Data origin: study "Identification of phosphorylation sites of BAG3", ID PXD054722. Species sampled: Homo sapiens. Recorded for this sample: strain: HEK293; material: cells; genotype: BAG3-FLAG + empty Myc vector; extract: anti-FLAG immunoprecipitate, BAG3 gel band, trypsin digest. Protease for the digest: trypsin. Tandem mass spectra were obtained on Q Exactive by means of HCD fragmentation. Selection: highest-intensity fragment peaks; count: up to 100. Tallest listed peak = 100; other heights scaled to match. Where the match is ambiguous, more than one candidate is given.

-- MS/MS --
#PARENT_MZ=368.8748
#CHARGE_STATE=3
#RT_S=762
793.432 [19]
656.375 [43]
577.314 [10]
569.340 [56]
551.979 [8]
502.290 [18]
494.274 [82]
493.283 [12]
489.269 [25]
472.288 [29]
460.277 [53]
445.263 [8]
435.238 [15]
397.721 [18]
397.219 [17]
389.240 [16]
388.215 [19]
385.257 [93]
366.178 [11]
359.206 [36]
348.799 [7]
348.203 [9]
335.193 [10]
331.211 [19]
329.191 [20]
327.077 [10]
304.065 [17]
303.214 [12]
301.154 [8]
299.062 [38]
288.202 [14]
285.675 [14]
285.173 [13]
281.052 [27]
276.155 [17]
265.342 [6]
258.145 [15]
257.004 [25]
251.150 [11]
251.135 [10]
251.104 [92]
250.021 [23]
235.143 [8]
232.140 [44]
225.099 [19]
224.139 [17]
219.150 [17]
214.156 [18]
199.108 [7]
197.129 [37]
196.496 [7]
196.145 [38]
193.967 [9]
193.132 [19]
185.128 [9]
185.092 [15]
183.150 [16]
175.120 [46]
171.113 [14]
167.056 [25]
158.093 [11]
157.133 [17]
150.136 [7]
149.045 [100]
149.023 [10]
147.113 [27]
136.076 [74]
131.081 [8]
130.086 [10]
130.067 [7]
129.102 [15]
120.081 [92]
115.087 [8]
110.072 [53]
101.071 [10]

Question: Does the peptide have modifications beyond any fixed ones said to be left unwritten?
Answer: None.

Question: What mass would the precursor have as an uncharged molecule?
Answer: (m/z − 1.00728) × 3 = 1103.603 Da.

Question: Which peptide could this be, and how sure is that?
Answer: TPLHSPSPIR, probability 0.90

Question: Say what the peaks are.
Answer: 175.120 y1, 288.202 y2, 385.257 y3, 193.132 y3^2, 472.288 y4, 569.340 y5, 285.173 y5^2, 656.375 y6, 793.432 y7, 397.219 y7^2, 502.290 y9^2, 335.193 y9^3, 199.108 b2, 158.093 y1-NH3, 388.215 y7-H2O^2, 493.283 y9-H2O^2, 171.113 a2, 348.203 int(PLH), 435.238 int(PLHS), 110.072 imm. H